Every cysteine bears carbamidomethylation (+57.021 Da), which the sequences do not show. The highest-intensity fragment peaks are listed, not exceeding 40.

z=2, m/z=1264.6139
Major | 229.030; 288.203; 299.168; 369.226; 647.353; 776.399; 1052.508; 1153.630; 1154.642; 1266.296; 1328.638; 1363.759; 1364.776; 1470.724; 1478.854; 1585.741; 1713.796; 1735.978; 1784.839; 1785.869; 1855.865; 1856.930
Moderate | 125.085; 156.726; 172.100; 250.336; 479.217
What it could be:
1. LANM(ox)GGLAAGADAAYIFEEPFDIR (90%)
Modified residues: oxidation on M4 | Calculated monoisotopic mass: 2527.2053 Da | Bonds covered: 11 of 23 | Measured neutral mass: 2527.213 Da | Cleavage: one end was not made by the enzyme
Peak labels: 288.20 y2 | 299.17 b3 | 647.35 y5 | 776.40 y6 | 1052.51 y8 | 1328.64 y10 | 1470.72 y12 | 1585.74 y13 | 1713.80 y15 | 1784.84 y16 | 1855.87 y17

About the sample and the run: Species: Homo sapiens. Sample details: material: frontal cortex; clinical group: Alzheimer's disease. Proteins were cut into peptides with trypsin. Instrument: Orbitrap Eclipse, HCD.